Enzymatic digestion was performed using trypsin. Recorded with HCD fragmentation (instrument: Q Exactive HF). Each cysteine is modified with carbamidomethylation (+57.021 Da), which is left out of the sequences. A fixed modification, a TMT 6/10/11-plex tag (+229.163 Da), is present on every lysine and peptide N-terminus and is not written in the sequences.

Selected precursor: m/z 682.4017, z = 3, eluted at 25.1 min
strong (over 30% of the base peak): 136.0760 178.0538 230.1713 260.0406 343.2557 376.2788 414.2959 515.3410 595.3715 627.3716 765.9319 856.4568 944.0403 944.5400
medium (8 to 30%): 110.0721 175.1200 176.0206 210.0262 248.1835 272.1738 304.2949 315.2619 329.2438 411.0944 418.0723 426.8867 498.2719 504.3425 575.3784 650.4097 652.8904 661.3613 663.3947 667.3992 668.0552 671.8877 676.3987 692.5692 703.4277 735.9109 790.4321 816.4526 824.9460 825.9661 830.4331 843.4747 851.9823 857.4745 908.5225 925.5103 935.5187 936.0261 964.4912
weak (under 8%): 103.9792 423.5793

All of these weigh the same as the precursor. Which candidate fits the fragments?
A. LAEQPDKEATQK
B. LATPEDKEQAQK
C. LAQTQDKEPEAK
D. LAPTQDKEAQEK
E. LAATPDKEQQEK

Candidate B, LATPEDKEQAQK. Matched b and y ions by option: 6 for A, 15 for B, 5 for C, 5 for D and 5 for E.

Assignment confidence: 99%
Identified fragments:
| m/z | ion |
|---|---|
| 230.17 | tag ion |
| 315.26 | a1 |
| 343.26 | b1 |
| 376.28 | y1 |
| 414.30 | b2 |
| 504.34 | y2 |
| 515.34 | b3 |
| 575.38 | y3 |
| 595.37 | y6²⁺ |
| 652.89 | y7²⁺ |
| 671.89 | b8²⁺ |
| 676.40 | precursor-H2O³⁺ |
| 703.43 | y4 |
| 735.91 | b9²⁺ |
| 765.93 | y9²⁺ |
| 816.45 | y10²⁺ |
| 843.47 | y11-NH3²⁺ |
| 851.98 | y11²⁺ |
| 856.46 | b6 |